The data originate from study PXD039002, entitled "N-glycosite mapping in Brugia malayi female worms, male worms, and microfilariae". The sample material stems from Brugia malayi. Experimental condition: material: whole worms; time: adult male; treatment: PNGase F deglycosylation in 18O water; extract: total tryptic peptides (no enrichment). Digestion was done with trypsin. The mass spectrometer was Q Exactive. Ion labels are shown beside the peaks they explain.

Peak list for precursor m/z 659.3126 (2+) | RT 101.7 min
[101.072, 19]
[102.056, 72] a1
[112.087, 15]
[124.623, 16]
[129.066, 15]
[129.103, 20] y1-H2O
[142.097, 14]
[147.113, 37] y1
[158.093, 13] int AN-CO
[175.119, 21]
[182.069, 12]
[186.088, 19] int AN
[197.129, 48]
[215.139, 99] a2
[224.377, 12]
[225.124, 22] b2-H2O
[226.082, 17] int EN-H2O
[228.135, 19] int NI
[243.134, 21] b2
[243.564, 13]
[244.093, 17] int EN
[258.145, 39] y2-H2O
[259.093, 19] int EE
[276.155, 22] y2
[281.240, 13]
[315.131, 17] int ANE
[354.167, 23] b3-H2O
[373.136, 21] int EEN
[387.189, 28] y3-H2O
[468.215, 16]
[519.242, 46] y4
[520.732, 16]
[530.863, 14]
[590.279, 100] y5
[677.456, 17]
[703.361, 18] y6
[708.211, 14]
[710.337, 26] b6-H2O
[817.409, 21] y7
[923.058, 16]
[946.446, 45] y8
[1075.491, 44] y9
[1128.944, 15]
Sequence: ELEENIANEEK
Probability correct: 99%
Also possible: n/a
Mods: none | Calculated mass: 1316.6096 Da | Error: +0.8 ppm | Matched intensity: 73% | Backbone bonds with an ion: 8 of 10 | Observed mass: 1316.611 Da